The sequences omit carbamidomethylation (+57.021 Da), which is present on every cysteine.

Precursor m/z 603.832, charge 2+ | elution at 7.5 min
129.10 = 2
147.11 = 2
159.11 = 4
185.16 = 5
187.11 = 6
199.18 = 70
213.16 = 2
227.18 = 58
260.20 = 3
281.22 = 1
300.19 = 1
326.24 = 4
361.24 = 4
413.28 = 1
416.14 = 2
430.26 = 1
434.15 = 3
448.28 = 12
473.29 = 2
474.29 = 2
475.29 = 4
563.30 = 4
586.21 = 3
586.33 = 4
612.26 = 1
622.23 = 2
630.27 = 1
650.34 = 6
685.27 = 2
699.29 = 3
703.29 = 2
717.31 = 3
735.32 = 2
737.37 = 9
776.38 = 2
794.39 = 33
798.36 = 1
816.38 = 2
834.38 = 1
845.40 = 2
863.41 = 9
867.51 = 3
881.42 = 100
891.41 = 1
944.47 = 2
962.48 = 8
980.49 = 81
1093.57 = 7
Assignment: LLVSGSSDSTLK, probability 99%
Modifications: none; Molecular formula: C51H91N13O20; Monoisotopic mass: 1205.6503 Da; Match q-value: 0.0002; Observed mass: 1205.649 Da
Annotation: y1 at 147.11, y2 at 260.20, y3 at 361.24, y4 at 448.28, y5 at 563.30, y6 at 650.34, y7 at 737.37, y8 at 794.39, y9 at 881.42, y10 at 980.49, y11 at 1093.57, b2 at 227.18, b3 at 326.24, b4 at 413.28, y1-H2O at 129.10, y4-H2O at 430.26, y8-H2O at 776.38, y9-H2O at 863.41, y10-H2O at 962.48, a2 at 199.18, internal VS-CO at 159.11, internal LV-CO at 185.16, internal VS at 187.11, internal LV at 213.16, internal LVS at 300.19

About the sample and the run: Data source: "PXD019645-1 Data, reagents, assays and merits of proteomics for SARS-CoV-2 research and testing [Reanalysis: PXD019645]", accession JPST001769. The protein sample was treated with trypsin for digestion. MS used: Orbitrap Fusion Lumos.